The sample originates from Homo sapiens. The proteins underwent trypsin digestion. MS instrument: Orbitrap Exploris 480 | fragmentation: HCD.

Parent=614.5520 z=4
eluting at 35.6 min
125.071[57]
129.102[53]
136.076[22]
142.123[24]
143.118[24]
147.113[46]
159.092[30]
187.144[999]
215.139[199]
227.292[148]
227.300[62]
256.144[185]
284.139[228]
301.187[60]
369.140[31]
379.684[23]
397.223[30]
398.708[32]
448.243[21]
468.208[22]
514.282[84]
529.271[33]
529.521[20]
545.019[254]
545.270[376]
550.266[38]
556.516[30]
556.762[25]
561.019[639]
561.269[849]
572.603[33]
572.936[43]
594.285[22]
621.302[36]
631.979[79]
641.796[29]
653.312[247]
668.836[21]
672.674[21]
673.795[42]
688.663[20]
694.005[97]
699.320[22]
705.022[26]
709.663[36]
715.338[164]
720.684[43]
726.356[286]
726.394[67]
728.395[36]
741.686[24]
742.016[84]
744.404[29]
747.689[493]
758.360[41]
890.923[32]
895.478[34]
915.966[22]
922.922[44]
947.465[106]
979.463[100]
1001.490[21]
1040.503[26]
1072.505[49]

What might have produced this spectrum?
TIPWLENRVPENTM(+15.99)HAM(+15.99)QQK
Estimated confidence: confident

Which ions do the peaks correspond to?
{"y1-18": 129.102, "y1": 147.113, "imm. W": 159.092, "a2": 187.144, "b2": 215.139, "y6^2+": 379.684, "int. IPW": 397.223, "y4": 550.266, "y18^4+": 561.019, "y18^4+ M+1": 561.269, "y14^3+": 572.603, "y14^3+ M+1": 572.936, "y5": 621.302, "y11-64^2+": 641.796, "y16^3+": 653.312, "y11^2+": 673.795, "y17^3+": 715.338, "y18^3+": 747.689, "y6": 758.360, "y15-64^2+": 890.923, "y15^2+": 922.922, "y16-64^2+": 947.465, "y16^2+": 979.463, "y17-64^2+": 1040.503, "y17^2+": 1072.505}